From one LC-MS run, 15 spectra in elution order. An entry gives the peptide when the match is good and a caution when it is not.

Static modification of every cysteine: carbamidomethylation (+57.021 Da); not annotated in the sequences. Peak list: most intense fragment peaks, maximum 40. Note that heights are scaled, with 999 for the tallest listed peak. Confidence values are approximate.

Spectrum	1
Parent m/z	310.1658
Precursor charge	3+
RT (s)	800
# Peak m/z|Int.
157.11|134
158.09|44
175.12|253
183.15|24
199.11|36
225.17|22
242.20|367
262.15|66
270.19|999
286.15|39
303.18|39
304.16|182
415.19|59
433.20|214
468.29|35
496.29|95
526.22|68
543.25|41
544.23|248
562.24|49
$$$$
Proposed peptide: RLPEEQ(deam)R
Match probability: 98%
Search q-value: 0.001
Neutral mass: 927.476 Da
Residues the ladder does not order: R1-L2
Fragment matches:
* 157.11 = y1-H2O
* 158.09 = y1-NH3
* 175.12 = y1
* 242.20 = a2
* 270.19 = b2
* 286.15 = y2-H2O
* 304.16 = y2
* 415.19 = y3-H2O
* 433.20 = y3
* 468.29 = a4
* 496.29 = b4
* 544.23 = y4-H2O
* 562.24 = y4

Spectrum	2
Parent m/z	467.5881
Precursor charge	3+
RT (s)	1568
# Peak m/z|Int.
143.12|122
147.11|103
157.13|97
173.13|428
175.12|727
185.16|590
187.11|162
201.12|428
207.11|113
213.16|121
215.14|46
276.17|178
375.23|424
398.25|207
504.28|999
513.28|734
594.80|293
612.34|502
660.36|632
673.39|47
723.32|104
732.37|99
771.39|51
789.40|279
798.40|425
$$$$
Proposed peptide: RIQN(deam)VEGVEVTR
Match probability: 95%
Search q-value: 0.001
Neutral mass: 1399.742 Da
Residues the ladder does not order: R1-Q3
Fragment matches:
* 173.13 = VT-CO internal
* 175.12 = y1
* 201.12 = VT internal
* 276.17 = y2
* 375.23 = y3
* 398.25 = b3
* 504.28 = y4
* 513.28 = b4
* 612.34 = b5
* 660.36 = y6
* 771.39 = y7-H2O
* 789.40 = y7
* 798.40 = b7

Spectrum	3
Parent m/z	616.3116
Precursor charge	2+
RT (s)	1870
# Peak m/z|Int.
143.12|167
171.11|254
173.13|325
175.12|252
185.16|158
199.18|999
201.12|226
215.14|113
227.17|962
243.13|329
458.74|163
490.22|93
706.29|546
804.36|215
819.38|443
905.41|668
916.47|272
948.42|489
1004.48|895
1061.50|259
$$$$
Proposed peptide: AVIELSQ(deam)GEER
Match probability: 95%
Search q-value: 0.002
Neutral mass: 1230.609 Da
Residues the ladder does not order: A1-V2, S6-Q7, G8-E10
Fragment matches:
* 143.12 = a2
* 171.11 = b2
* 175.12 = y1
* 490.22 = y4
* 706.29 = y6
* 819.38 = y7
* 948.42 = y8
* 1061.50 = y9

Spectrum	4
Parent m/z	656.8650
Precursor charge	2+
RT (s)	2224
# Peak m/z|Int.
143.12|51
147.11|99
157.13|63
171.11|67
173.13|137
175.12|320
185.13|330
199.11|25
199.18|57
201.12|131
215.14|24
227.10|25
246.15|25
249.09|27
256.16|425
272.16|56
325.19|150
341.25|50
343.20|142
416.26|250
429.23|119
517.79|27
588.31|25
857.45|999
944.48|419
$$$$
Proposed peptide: LAALSPATGN(deam)GALR
Match probability: 98%
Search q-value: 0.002
Neutral mass: 1311.715 Da
Residues the ladder does not order: L1-A2, P6-T8, G9-N10, G11-L13
Fragment matches:
* 157.13 = a2
* 173.13 = LS-CO internal
* 175.12 = y1
* 185.13 = b2
* 201.12 = LS internal
* 256.16 = b3
* 272.16 = ALS internal
* 343.20 = AALS internal
* 416.26 = y4
* 429.23 = y9++
* 588.31 = y6
* 857.45 = y9
* 944.48 = y10

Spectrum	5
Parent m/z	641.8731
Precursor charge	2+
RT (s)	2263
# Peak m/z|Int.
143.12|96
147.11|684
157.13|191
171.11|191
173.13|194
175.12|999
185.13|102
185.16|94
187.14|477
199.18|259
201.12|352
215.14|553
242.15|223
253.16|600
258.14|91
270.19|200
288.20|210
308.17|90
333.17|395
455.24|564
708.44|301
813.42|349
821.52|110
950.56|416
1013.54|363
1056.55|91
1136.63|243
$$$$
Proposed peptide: LRPEVLLEGQ(deam)K
Match probability: 98%
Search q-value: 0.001
Neutral mass: 1281.732 Da
Residues the ladder does not order: L1-R2, P3-L6, G9-Q10
Fragment matches:
* 147.11 = y1
* 253.16 = b2-NH3
* 258.14 = y2-H2O
* 270.19 = b2
* 333.17 = y3
* 708.44 = b6
* 821.52 = b7
* 950.56 = b8
* 1013.54 = y9
* 1136.63 = b10

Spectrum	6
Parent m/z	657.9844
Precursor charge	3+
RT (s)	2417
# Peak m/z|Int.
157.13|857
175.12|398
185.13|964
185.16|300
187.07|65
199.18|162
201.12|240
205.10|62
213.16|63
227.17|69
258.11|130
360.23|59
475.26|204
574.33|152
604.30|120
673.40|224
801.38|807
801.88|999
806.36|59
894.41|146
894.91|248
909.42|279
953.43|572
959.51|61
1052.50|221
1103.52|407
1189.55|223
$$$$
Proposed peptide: LAADPESVHVFSN(deam)ATQER
Match probability: 80%
Other candidates: LAADPESVHVFSNATQ(deam)ER 5%
The fragments leave the site open.
Neutral mass: 1970.931 Da
Fragment matches (best match):
* 157.13 = a2
* 175.12 = y1
* 185.13 = b2
* 187.07 = AD internal
* 258.11 = QE internal
* 604.30 = y5
* 801.38 = y14++
* 801.88 = y14++ isotope
* 806.36 = y7
* 894.41 = y16++
* 894.91 = y16++ isotope
* 953.43 = y8
* 1052.50 = y9
* 1189.55 = y10

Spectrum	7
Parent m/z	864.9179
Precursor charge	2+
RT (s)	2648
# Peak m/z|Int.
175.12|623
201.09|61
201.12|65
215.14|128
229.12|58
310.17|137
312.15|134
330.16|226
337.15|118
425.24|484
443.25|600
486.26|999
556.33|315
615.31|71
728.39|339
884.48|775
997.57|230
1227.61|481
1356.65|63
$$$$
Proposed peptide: EAATEN(deam)N(deam)IGVLEPVDR
Match probability: 99%
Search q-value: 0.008
Neutral mass: 1727.821 Da
Residues the ladder does not order: E1-A2, A3-T4, N6-I8, G9-V10, P13-D15
Fragment matches:
* 175.12 = y1
* 201.09 = b2
* 201.12 = N(deam)I-CO internal
* 229.12 = N(deam)I internal
* 312.15 = PVD internal
* 486.26 = y4
* 615.31 = y5
* 728.39 = y6
* 884.48 = y8
* 1227.61 = y11
* 1356.65 = y12

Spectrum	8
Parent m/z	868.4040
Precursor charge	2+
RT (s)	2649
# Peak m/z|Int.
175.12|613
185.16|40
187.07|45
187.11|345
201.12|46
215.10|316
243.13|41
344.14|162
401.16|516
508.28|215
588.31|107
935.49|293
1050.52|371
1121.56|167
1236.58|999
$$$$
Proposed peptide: DVEGVN(deam)AN(deam)GAEAVGLYR
Match probability: 90%
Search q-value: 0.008
Neutral mass: 1734.793 Da
Residues the ladder does not order: D1-V2, G9-V13, G14-Y16
Fragment matches:
* 175.12 = y1
* 187.07 = EG internal
* 187.11 = a2
* 215.10 = b2
* 344.14 = b3
* 401.16 = b4
* 508.28 = y4
* 935.49 = y9
* 1050.52 = y10
* 1121.56 = y11
* 1236.58 = y12

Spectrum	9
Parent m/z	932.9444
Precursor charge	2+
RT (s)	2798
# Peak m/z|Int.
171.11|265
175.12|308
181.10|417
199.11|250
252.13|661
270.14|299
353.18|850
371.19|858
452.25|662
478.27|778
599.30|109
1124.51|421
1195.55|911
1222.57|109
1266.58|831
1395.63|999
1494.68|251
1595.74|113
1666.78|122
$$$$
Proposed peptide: PTATVEAAN(deam)EQLDN(deam)YVK
Match probability: 30%
Other candidates: PTATVEAANEQ(deam)LDN(deam)YVK 30%; PTATVEAAN(deam)EQ(deam)LDNYVK 25%
The fragments leave the site open.
Neutral mass: 1863.874 Da
Fragment matches (best match):
* 171.11 = a2
* 181.10 = b2-H2O
* 199.11 = b2
* 252.13 = b3-H2O
* 270.14 = b3
* 353.18 = b4-H2O
* 371.19 = b4
* 452.25 = b5-H2O
* 599.30 = b6
* 1124.51 = y9
* 1195.55 = y10
* 1266.58 = y11
* 1395.63 = y12
* 1494.68 = y13
* 1595.74 = y14
* 1666.78 = y15

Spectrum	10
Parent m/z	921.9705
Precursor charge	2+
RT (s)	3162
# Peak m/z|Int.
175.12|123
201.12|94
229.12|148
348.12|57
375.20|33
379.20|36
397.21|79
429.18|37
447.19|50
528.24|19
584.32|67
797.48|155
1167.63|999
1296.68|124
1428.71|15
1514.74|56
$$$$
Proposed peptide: EVVSMEPGSEPVIIAER via the M+1 peak
Match probability: 85%
Neutral mass: 1841.926 Da (M+1 peak)
Residues the ladder does not order: E1-V2, S4-M5, P7-E10, P11-I14, A15-E16
Fragment matches:
* 175.12 = y1
* 201.12 = a2
* 229.12 = b2
* 348.12 = SME internal
* 375.20 = y3
* 397.21 = b4-H2O
* 447.19 = VSME internal
* 528.24 = b5-H2O
* 584.32 = y11++
* 797.48 = y7
* 1167.63 = y11
* 1296.68 = y12
* 1514.74 = y14

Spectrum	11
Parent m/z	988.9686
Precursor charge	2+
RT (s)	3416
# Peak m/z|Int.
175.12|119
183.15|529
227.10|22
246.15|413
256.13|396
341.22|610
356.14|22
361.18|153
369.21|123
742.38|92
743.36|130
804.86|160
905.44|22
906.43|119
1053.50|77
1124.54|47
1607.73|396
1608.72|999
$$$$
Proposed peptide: TGPIPEEEAFYGPLN(deam)N(deam)AR
Match probability: 98%
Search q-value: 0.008
Neutral mass: 1975.923 Da
Residues the ladder does not order: T1-P3, P5-E8, G12-N15
Fragment matches:
* 175.12 = y1
* 227.10 = PE internal
* 246.15 = y2
* 256.13 = b3
* 341.22 = a4
* 356.14 = PEE internal
* 361.18 = y3
* 369.21 = b4
* 743.36 = y7
* 804.86 = y14++
* 906.43 = y8
* 1053.50 = y9
* 1124.54 = y10
* 1608.72 = y14

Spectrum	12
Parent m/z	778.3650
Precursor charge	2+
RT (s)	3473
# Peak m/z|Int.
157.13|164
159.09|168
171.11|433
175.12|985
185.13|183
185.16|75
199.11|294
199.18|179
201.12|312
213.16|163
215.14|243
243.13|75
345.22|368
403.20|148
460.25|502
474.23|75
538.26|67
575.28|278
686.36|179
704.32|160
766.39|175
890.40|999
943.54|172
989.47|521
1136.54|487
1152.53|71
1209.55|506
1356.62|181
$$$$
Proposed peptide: TPFGYVWEDDVAR via the M+1 peak
Match probability: 99%
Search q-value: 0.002
Neutral mass: 1554.715 Da (M+1 peak)
Residues the ladder does not order: T1-P2, V11-A12
Fragment matches:
* 159.09 = W immonium
* 171.11 = a2
* 175.12 = y1
* 199.11 = b2
* 345.22 = y3
* 403.20 = b4
* 460.25 = y4
* 575.28 = y5
* 704.32 = y6
* 890.40 = y7
* 989.47 = y8
* 1152.53 = y9
* 1209.55 = y10
* 1356.62 = y11

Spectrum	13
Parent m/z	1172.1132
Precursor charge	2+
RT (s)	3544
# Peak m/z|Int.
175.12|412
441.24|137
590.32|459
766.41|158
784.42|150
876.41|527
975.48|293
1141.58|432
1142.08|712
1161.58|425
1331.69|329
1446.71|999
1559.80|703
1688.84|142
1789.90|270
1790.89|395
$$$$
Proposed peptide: AVAQALTEIN(deam)GISVVGGGDSASAVR
Match probability: 90%
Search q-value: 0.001
Neutral mass: 2342.212 Da
Residues the ladder does not order: A1-A5, G11-I12, S13-V14, G16-D19, S20-V24
Fragment matches:
* 175.12 = y1
* 441.24 = b5
* 590.32 = y6
* 766.41 = b8-H2O
* 784.42 = b8
* 876.41 = y10
* 975.48 = y11
* 1161.58 = y13
* 1331.69 = y15
* 1446.71 = y16
* 1559.80 = y17
* 1688.84 = y18
* 1789.90 = y19

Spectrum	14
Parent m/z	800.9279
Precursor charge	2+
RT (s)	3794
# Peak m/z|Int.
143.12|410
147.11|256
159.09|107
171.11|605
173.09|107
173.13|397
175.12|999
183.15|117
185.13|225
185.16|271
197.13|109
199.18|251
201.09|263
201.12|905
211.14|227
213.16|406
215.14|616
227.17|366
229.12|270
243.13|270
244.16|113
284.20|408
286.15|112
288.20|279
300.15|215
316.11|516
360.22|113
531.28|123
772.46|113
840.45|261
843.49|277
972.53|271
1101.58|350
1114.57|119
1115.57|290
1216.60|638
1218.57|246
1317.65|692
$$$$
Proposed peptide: GLLTDEQ(deam)ADAIIAAAK
Match probability: 99%
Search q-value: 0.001
Neutral mass: 1599.841 Da
Residues the ladder does not order: G1-L2, D9-I12
Fragment matches:
* 143.12 = a2
* 147.11 = y1
* 171.11 = b2
* 173.09 = Q(deam)A-CO internal
* 185.13 = AI internal
* 197.13 = LT-H2O internal
* 199.18 = LL-CO internal
* 201.09 = Q(deam)A internal
* 201.12 = y2-NH3
* 215.14 = LT internal
* 227.17 = LL internal
* 284.20 = b3
* 300.15 = DAI internal
* 316.11 = Q(deam)AD internal
* 360.22 = y4
* 772.46 = y8
* 843.49 = y9
* 972.53 = y10
* 1101.58 = y11
* 1216.60 = y12
* 1317.65 = y13

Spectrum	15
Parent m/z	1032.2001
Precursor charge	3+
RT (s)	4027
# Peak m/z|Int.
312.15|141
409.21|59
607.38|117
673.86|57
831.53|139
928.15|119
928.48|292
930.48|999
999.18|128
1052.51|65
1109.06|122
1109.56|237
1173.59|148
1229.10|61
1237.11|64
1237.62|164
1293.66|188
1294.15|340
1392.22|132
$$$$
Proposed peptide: VPDPVLQQLEDPTSLDVSVNDAFRPVSR via the M+1 peak
Match probability: 55%
Other candidates: VPDPVLQQ(deam)LEDPTSLDVSVNDAFRPVSR 30%
The extra dalton could be deamidation or an isotope peak.
Neutral mass: 3093.578 Da (M+1 peak)
Fragment matches (best match):
* 312.15 = b3
* 409.21 = b4
* 673.86 = y12++
* 928.15 = y25+++
* 928.48 = y25+++ isotope
* 930.48 = y17++
* 1052.51 = y19++
* 1109.06 = y20++
* 1109.56 = y20++ isotope
* 1237.11 = y22++
* 1237.62 = y22++ isotope
* 1293.66 = y23++
* 1294.15 = y23++ isotope

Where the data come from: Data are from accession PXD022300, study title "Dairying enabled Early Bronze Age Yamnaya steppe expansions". Sample conditions: organism: Homo sapiens; material: dental calculus (ancient). Digestion of the proteins employed trypsin. Instrument = Q Exactive HF.